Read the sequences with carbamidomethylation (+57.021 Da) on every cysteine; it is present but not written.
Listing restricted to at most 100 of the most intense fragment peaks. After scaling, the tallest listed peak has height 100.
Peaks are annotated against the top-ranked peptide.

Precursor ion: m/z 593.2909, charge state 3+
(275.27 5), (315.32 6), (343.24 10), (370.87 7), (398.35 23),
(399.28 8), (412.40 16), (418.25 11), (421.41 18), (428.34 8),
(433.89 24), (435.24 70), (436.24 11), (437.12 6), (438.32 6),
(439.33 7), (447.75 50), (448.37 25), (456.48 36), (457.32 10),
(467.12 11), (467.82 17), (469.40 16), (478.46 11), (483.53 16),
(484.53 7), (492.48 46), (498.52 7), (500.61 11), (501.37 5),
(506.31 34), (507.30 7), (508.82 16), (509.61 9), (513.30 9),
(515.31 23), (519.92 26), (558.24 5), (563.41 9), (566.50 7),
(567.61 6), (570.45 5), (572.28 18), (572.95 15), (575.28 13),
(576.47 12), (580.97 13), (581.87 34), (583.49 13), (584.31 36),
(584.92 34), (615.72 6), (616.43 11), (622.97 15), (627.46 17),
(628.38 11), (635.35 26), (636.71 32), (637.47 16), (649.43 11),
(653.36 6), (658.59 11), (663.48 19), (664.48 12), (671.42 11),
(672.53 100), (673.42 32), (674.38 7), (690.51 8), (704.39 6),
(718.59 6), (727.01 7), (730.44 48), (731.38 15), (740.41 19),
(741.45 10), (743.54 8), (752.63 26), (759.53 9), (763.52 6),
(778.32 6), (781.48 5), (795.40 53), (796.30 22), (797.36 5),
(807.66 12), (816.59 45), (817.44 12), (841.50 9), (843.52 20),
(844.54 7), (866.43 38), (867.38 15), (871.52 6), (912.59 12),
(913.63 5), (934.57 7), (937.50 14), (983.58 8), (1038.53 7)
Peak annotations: b13^2+ at 672.53 | y3 at 435.24 | y6 at 795.40 | b10^2+ at 492.48 | b15^2+ at 816.59 | y7 at 866.43 | y4 at 506.31 | b12^2+ at 636.71 | y5 at 635.35 | y9^2+ at 519.92 | b14^2+ at 752.63 | y7^2+ at 433.89 | y6^2+ at 398.35 | y6 isotope at 796.30 | b8^2+ at 421.41 | b11^2+ at 572.28 | b6 at 627.46 | y8^2+ at 469.40 | b8-H2O^2+ at 412.40 | b10-H2O^2+ at 483.53 | y7 isotope at 867.38 | y8 at 937.50 | b9 at 912.59 | y3-NH3 at 418.25 | y3 isotope at 436.24 | b8 at 841.50 | b10 at 983.58 | y12^2+ at 690.51 | y4 isotope at 507.30 | b7^2+ at 370.87 | y9 at 1038.53 | y6-NH3 at 778.32 | y2 at 275.27 | b9 isotope at 913.63
Matches:
- NKGVEVLTAACEACQK [99%]
Molecular formula: C72H124N22O26S2
Theoretical neutral mass: 1776.8499 Da
Mass error: +0.6 ppm
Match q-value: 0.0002
Precursor neutral mass: 1776.851 Da

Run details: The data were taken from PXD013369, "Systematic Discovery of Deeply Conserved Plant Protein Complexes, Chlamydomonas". In terms of species, the sample is from Chlamydomonas reinhardtii. Recorded for this sample: run type: fraction series; strain: UTEX 2337 (cell wall-less); material: whole cells; extract: nuclear extract (CelLytic PN kit); method: size exclusion fractionation (BioSep-SEC-s4000), Orbitrap Fusion; fraction: 27. Protease used: trypsin. Fragments were measured at unit resolution, so match them within 0.5 m/z.